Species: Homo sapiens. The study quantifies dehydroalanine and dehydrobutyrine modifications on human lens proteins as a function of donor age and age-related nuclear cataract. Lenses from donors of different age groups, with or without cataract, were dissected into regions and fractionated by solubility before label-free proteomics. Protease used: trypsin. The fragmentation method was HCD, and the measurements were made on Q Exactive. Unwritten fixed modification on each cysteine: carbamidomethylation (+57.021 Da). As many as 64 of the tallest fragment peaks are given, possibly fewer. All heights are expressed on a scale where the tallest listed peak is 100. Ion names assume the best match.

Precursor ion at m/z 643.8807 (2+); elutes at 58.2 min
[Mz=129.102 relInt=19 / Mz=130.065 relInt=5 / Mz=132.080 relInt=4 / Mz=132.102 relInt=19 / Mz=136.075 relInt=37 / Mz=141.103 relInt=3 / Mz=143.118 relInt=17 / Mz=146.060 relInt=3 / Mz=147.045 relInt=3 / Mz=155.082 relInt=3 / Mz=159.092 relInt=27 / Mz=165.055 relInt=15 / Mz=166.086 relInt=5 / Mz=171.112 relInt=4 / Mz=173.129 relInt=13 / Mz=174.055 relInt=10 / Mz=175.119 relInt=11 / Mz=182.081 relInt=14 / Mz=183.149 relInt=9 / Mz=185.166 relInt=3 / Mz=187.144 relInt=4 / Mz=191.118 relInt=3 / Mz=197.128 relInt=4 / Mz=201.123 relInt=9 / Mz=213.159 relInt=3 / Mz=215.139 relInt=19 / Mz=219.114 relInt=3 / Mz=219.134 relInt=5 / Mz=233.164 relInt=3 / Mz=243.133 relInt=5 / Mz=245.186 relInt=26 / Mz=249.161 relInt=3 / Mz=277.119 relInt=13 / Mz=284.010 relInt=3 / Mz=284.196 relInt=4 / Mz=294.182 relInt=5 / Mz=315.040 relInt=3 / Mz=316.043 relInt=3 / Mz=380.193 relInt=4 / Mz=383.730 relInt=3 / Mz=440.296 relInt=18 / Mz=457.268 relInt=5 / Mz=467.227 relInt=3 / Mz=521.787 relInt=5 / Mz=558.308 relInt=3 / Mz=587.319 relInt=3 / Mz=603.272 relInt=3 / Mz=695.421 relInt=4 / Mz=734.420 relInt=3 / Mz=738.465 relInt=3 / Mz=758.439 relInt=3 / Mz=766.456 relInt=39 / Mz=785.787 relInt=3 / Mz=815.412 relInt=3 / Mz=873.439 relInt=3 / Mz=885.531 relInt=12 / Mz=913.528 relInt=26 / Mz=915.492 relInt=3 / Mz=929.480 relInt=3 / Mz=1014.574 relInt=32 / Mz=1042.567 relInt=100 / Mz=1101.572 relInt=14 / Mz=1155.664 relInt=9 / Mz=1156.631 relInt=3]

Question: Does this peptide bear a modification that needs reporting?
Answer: Modifications to report: none.

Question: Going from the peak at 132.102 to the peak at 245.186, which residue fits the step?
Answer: The match is leucine or isoleucine (L/I): gap 113.084, residue mass 113.084.

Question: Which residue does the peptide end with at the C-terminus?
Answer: Leucine or isoleucine (L/I)

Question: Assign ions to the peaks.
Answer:
m/z 132.102: y1
m/z 143.118: a2
m/z 155.082: int(PG)
m/z 171.112: b2
m/z 191.118: int(AF-CO)
m/z 215.139: int(EL-CO)
m/z 219.114: int(AF)
m/z 243.133: int(EL)
m/z 245.186: y2
m/z 277.119: int(FE)
m/z 284.196: b3
m/z 383.730: b8++
m/z 440.296: b4
m/z 457.268: b9++
m/z 521.787: b10++
m/z 603.272: int(PGTAFE)
m/z 695.421: b7
m/z 738.465: a8
m/z 766.456: b8
m/z 885.531: a9
m/z 913.528: b9
m/z 1014.574: a10
m/z 1042.567: b10
m/z 1155.664: b11

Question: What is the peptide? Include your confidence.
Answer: GIIRPGTAFELL (99%)

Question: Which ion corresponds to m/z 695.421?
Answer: It is b7 at m/z 695.421: the first 7 residues (GIIRPGT), charge 1+.

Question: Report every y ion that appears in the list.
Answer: y1 and y2.

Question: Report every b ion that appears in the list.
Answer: b2, b3, b4, b7, b8, b9, b10 and b11.